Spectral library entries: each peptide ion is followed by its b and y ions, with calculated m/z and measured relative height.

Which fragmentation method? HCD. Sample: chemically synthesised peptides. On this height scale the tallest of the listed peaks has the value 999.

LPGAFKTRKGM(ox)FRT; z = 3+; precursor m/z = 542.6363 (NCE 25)
120.066 547 y(1)+
211.144 180 b(2)+
268.166 26 b(3)+
339.203 53 b(4)+
506.771 63 y(8)++
570.819 132 y(9)++
644.353 217 y(10)++
679.872 126 y(11)++
708.382 999 y(12)++
756.909 686 y(13)++

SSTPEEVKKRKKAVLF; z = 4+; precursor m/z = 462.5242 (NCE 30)
166.086 477 y(1)+
175.071 144 b(2)+
279.170 95 y(2)+
406.280 26 y(10)+++
431.287 10 y(7)++
492.308 19 y(12)+++
495.335 7 y(8)++
524.659 999 y(13)+++
558.342 371 y(14)+++
561.337 15 b(15)+++
587.352 30 y(15)+++
608.916 39 y(10)++
673.438 88 y(11)++
705.466 34 y(6)+
737.959 141 y(12)++
786.485 250 y(13)++

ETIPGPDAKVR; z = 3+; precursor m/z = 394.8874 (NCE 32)
175.119 966 y(1)+
231.098 85 b(2)+
237.163 217 y(4)++
274.187 194 y(2)+
343.203 596 y(6)++
371.714 687 y(7)++
402.282 170 y(3)+
420.240 999 y(8)++
473.319 474 y(4)+
476.782 66 y(9)++
588.346 302 y(5)+
685.399 379 y(6)+
742.421 885 y(7)+
839.473 66 y(8)+

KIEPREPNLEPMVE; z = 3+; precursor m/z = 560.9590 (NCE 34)
148.060 999 y(1)+
242.186 60 b(2)+
247.129 292 y(2)+
371.229 48 b(3)+
378.169 4 y(3)+
468.282 4 b(4)+
475.222 28 y(4)+
482.764 66 b(8)++
539.306 154 b(9)++
603.828 607 b(10)++
607.298 7 y(10)++
624.383 6 b(5)+
652.354 495 b(11)++
717.349 6 y(6)+
717.874 274 b(12)++
753.425 35 b(6)+
767.408 48 b(13)++
964.521 23 b(8)+
1077.605 17 b(9)+
1206.648 96 b(10)+

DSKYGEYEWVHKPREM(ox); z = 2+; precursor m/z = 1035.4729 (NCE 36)
166.053 497 y(1)+
203.066 140 b(2)+
331.161 163 b(3)+
494.225 520 b(4)+
548.250 999 y(4)+
551.246 94 b(5)+
676.345 399 y(5)+
680.289 141 b(6)+
813.404 514 y(6)+
870.396 82 y(13)++
912.472 159 y(7)+

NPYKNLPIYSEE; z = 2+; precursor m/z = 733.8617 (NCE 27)
148.060 494 y(1)+
212.103 184 b(2)+
277.103 530 y(2)+
364.135 831 y(3)+
365.698 14 b(6)++
375.166 280 b(3)+
414.224 324 b(7)++
470.766 253 b(8)++
503.261 170 b(4)+
527.198 729 y(4)+
546.782 13 y(9)++
552.298 401 b(9)++
595.814 267 b(10)++
617.304 146 b(5)+
628.314 27 y(10)++
640.282 51 y(5)+
660.335 149 b(11)++
676.840 301 y(11)++
730.388 999 b(6)+
737.335 901 y(6)+
827.441 85 b(7)+
850.419 49 y(7)+
940.525 715 b(8)+
964.462 21 y(8)+
1092.557 140 y(9)+
1103.588 478 b(9)+
1190.620 173 b(10)+
1255.620 91 y(10)+
1319.663 38 b(11)+
1352.673 11 y(11)+

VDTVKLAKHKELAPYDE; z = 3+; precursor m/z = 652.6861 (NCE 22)
148.060 650 y(1)+
215.103 102 b(2)+
263.087 999 y(2)+
316.150 46 b(3)+
415.219 24 b(4)+
426.151 61 y(3)+
428.269 14 b(8)++
496.798 27 b(9)++
523.203 525 y(4)+
543.314 11 b(5)+
551.264 135 y(9)++
560.846 46 b(10)++
594.241 103 y(5)+
615.312 13 y(10)++
625.367 30 b(11)++
650.830 14 y(11)++
656.398 35 b(6)+
681.909 247 b(12)++
707.372 25 y(12)++
717.427 989 b(13)++
727.435 33 b(7)+
765.954 100 b(14)++
771.420 51 y(13)++
820.954 33 y(14)++
847.485 913 b(15)++
855.530 46 b(8)+
871.478 115 y(15)++
904.999 698 b(16)++
928.991 65 y(16)++
964.462 21 y(8)+
1101.521 15 y(9)+

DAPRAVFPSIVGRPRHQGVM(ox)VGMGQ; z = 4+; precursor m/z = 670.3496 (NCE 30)
147.076 545 y(1)+
187.071 480 b(2)+
204.098 672 y(2)+
305.669 10 b(6)++
335.138 68 y(3)+
379.203 23 b(7)++
392.160 25 y(4)+
427.730 7 b(8)++
440.225 12 b(4)+
491.228 13 y(5)+
577.322 20 b(11)++
586.329 10 b(16)+++
610.331 75 b(6)+
641.333 23 y(18)+++
681.045 76 b(19)+++
683.883 18 b(13)++
730.057 274 b(20)+++
732.410 27 b(14)++
757.399 141 b(7)+
763.080 93 b(21)+++
782.087 770 b(22)+++
799.091 13 y(22)+++
810.460 33 b(15)++
812.912 39 y(15)++
825.767 999 b(23)+++
831.442 42 y(23)+++
844.774 709 b(24)+++
869.454 20 y(16)++
912.970 24 y(17)++
961.496 47 y(18)++

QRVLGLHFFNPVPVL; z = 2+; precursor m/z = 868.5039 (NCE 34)
132.102 6 y(1)+
231.170 63 y(2)+
285.167 22 b(2)+
328.223 410 y(3)+
384.235 16 b(3)+
402.746 485 b(7)++
476.280 348 b(8)++
497.319 36 b(4)+
524.344 13 y(5)+
549.814 192 b(9)++
554.341 29 b(5)+
606.835 999 b(10)++
655.362 425 b(11)++
667.425 194 b(6)+
704.896 77 b(12)++
753.422 8 b(13)++
804.475 157 y(14)++
804.484 157 b(7)+
951.552 66 b(8)+
1098.621 67 b(9)+
1212.664 135 b(10)+
1309.716 31 b(11)+
1408.785 177 b(12)+

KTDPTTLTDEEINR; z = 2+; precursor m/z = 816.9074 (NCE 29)
175.119 64 y(1)+
230.150 83 b(2)+
289.162 35 y(2)+
345.177 726 b(3)+
402.246 72 y(3)+
442.230 10 b(4)+
531.289 78 y(4)+
543.277 36 b(5)+
644.325 39 b(6)+
644.823 205 y(11)++
660.331 243 y(5)+
702.336 50 y(12)++
752.860 19 y(13)++
757.409 66 b(7)+
775.358 112 y(6)+
858.457 25 b(8)+
876.406 332 y(7)+
973.484 85 b(9)+
989.490 204 y(8)+
1090.537 187 y(9)+
1102.526 26 b(10)+
1191.585 97 y(10)+
1231.569 35 b(11)+
1288.638 999 y(11)+
1344.653 13 b(12)+
1403.665 175 y(12)+
1458.696 10 b(13)+
1504.713 153 y(13)+

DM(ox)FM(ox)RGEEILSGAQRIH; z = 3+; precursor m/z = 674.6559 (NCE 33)
156.077 472 y(1)+
263.070 136 b(2)+
269.161 47 y(2)+
277.164 19 y(4)++
312.682 37 y(5)++
341.193 121 y(6)++
357.141 5 b(5)++
384.709 285 y(7)++
385.652 14 b(6)++
410.138 23 b(3)+
425.262 52 y(3)+
441.251 137 y(8)++
450.173 115 b(7)++
497.793 23 y(9)++
514.694 337 b(8)++
553.320 126 y(4)+
571.236 58 b(9)++
624.358 110 y(5)+
627.778 13 b(10)++
671.294 6 b(11)++
681.379 478 y(6)+
713.275 12 b(5)+
733.397 16 y(13)++
768.411 999 y(7)+
770.296 6 b(6)+
806.915 13 y(14)++
877.403 34 b(15)++
880.449 36 y(15)++
881.495 293 y(8)+
899.339 57 b(7)+
933.945 19 b(16)++
994.579 26 y(9)+
1028.381 289 b(8)+
1141.465 122 b(9)+
1254.549 13 b(10)+

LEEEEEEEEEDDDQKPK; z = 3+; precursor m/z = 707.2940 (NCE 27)
147.113 21 y(1)+
243.134 486 b(2)+
244.166 175 y(2)+
250.663 22 y(4)++
308.177 13 y(5)++
365.690 10 y(6)++
372.177 68 b(3)+
372.261 37 y(3)+
423.204 21 y(7)++
487.725 9 y(8)++
500.319 55 y(4)+
501.219 27 b(4)+
552.246 35 y(9)++
615.346 27 y(5)+
616.768 46 y(10)++
630.262 30 b(5)+
681.289 81 y(11)++
730.373 51 y(6)+
745.810 116 y(12)++
759.304 15 b(6)+
810.331 176 y(13)++
845.400 78 y(7)+
874.853 248 y(14)++
888.347 13 b(7)+
939.374 999 y(15)++
974.443 77 y(8)+
1003.895 337 y(16)++
1017.389 25 b(8)+
1103.485 65 y(9)+
1232.528 46 y(10)+
1361.570 38 y(11)+